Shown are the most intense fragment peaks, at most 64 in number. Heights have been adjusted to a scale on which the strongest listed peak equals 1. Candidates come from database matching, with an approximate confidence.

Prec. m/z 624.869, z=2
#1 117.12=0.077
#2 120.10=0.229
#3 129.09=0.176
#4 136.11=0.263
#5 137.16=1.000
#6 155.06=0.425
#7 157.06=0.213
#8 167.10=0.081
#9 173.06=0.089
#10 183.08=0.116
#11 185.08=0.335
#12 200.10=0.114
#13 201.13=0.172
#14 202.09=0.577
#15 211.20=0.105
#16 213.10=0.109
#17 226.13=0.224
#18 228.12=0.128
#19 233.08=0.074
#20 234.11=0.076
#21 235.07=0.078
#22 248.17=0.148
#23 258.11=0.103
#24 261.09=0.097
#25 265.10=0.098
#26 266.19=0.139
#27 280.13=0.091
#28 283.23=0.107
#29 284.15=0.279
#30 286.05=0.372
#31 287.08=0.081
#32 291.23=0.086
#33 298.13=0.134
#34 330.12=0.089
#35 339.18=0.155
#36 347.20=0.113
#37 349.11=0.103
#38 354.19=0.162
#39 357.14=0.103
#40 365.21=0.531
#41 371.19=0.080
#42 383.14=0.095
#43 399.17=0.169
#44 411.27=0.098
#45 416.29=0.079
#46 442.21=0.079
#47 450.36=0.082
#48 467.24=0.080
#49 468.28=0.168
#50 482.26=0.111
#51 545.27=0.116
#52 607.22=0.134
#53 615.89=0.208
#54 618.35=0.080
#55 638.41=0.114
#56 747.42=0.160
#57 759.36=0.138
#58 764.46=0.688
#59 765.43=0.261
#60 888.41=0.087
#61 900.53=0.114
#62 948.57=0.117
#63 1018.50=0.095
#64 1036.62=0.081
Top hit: SNFK(+8)PSLLAQK(+8)
Probability correct: 99%
Runners-up: none in contention
PTMs: a heavy SILAC label on K4 and a heavy SILAC label on K11
Chemical formula: C44[13C]12H93N11[15N]4O16
Calculated mass: 1247.7209 Da
Organism: Homo sapiens
Stretches of unproven order: S1-N2, P5-L8
Interpreted peaks: 120.10 -> immonium F, 137.16 -> y1-H2O, 155.06 -> y1, 185.08 -> b2-NH3, 202.09 -> b2, 265.10 -> y2-H2O, 266.19 -> y2-NH3, 283.23 -> y2, 349.11 -> b3, 354.19 -> y3, 467.24 -> y4 or b4-H2O, 468.28 -> b4-NH3, 615.89 -> p-H2O^2, 747.42 -> y7-NH3, 764.46 -> y7, 900.53 -> y8, 948.57 -> b9-H2O

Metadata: Biological source: Homo sapiens. Source instrument: Orbitrap Fusion. Fragment m/z values are accurate only to about 0.5.